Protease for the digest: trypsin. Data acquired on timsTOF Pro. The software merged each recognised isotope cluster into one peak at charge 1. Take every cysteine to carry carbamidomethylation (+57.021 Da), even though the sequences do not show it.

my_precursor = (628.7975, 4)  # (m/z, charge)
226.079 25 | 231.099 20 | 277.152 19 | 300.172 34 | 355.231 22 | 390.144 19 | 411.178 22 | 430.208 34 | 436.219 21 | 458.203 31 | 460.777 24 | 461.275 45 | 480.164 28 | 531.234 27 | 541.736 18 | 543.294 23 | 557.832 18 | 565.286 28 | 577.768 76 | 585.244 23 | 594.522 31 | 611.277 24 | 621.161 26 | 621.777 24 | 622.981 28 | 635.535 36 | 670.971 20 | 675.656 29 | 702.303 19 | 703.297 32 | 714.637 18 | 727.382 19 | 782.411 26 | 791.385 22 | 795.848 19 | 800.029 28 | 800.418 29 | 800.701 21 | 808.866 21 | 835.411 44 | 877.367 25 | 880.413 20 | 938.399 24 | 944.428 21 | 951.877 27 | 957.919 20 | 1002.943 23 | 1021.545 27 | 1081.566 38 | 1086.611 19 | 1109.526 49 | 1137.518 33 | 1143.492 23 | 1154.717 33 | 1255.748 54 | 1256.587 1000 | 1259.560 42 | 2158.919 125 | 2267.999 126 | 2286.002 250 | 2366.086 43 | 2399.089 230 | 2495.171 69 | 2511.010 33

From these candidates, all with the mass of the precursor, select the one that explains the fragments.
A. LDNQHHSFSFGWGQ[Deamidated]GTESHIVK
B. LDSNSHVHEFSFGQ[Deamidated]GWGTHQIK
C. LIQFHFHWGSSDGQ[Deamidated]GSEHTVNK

The answer is C.

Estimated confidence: 90%
Peak identities:
ion	m/z
b3	355.231
y8++	436.219
y4	461.275
y11-H2O++	577.768
y12-NH3++	621.777
y18+++	670.971
y14++	702.303
y6	727.382
b17++	957.919
y20++	1143.492
precursor++	1256.587
y12	1259.560
y20-H2O	2267.999
y20	2286.002
b21	2366.086
y21	2399.089